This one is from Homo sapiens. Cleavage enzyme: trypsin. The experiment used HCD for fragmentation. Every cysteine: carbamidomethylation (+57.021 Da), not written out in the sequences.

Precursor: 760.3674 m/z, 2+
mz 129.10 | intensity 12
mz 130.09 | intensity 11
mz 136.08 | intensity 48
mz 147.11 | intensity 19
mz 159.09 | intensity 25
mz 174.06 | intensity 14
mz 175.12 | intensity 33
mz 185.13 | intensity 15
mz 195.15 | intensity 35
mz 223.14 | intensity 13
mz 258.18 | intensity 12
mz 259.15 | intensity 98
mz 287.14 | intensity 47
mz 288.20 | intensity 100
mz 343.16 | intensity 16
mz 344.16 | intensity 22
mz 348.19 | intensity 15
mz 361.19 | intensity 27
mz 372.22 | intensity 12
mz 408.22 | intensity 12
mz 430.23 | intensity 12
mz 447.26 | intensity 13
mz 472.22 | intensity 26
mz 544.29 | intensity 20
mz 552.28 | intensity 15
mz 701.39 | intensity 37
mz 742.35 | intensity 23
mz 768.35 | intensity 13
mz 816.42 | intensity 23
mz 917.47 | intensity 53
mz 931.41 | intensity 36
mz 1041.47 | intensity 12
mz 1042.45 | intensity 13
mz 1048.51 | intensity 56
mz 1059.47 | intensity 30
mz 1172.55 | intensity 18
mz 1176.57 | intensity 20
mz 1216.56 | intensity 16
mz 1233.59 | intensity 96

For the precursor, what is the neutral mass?
With 1.00728 as the proton mass, (m/z − 1.00728) × 2 = 1518.720 Da.

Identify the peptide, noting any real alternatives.
[+42.0106]-MLGQMTDQVADLR (confidence 0.99)

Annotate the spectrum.
174.06: b1, 175.12: y1, 259.15: a2, 287.14: b2, 288.20: y2, 344.16: b3, 472.22: b4, 701.39: y6, 816.42: y7, 917.47: y8, 1048.51: y9, 1176.57: y10, 1216.56: y11-NH3, 1233.59: y11

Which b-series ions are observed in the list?
b1, b2, b3 and b4.

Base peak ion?
For m/z 288.20, the assignment is y2: the last 2 residues (LR), charge 1+.

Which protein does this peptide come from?
Vinculin (VCL, P18206), residues 327 to 339.